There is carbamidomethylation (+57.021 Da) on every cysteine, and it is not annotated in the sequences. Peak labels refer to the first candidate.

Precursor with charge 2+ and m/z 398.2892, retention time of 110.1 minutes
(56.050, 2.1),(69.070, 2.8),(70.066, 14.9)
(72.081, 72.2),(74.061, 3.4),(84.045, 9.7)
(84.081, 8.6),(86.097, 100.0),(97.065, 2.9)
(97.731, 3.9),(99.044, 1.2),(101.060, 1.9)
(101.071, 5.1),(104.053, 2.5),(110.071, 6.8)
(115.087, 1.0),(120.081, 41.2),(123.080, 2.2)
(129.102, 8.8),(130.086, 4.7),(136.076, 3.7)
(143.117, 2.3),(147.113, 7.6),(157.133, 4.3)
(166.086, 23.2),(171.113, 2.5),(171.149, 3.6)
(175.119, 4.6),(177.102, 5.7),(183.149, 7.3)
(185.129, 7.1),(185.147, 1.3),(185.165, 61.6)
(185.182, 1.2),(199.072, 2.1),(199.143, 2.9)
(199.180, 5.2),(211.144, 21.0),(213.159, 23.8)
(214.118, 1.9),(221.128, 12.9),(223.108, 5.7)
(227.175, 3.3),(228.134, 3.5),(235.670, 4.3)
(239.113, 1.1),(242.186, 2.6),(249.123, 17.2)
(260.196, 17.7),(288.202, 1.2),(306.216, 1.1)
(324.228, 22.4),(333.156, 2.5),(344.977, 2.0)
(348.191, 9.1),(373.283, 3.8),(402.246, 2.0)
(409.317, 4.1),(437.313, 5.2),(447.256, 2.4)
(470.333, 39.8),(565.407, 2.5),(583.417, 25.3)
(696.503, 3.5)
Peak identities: [(147.11, "y1 +K"), (260.20, "y2 +L"), (373.28, "y3 +I"), (470.33, "y4 +P"), (235.67, "y4(2+)"), (583.42, "y5 +L"), (696.50, "y6 +I"), (213.16, "b2 +VI"), (129.10, "y1-18"), (130.09, "y1-17"), (242.19, "y2-18"), (185.17, "a2"), (183.15, "internal-LP-28"), (199.18, "internal-IL-28"), (211.14, "internal-LP"), (227.18, "internal-IL"), (324.23, "internal-ILP"), (437.31, "internal-ILPI"), (70.07, "imm(P)"), (72.08, "imm(V)"), (84.08, "imm(K-17)"), (86.10, "imm(L/I)")]
Interpretation: VILPILK (about even, 45%); or VILPLLK (about even, 45%); or VIIPLLK (less likely, 10%)
I/L variants: identical fragment masses.
Measured neutral mass: 794.564 Da

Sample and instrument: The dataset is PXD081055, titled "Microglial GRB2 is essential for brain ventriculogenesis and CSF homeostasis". Organism of origin: Mus musculus. The sample: material: whole brain; genotype: wild type (Grb2 fl/fl control). Enzyme: trypsin. Peptides were fragmented with HCD and the spectra were recorded on Q Exactive Plus.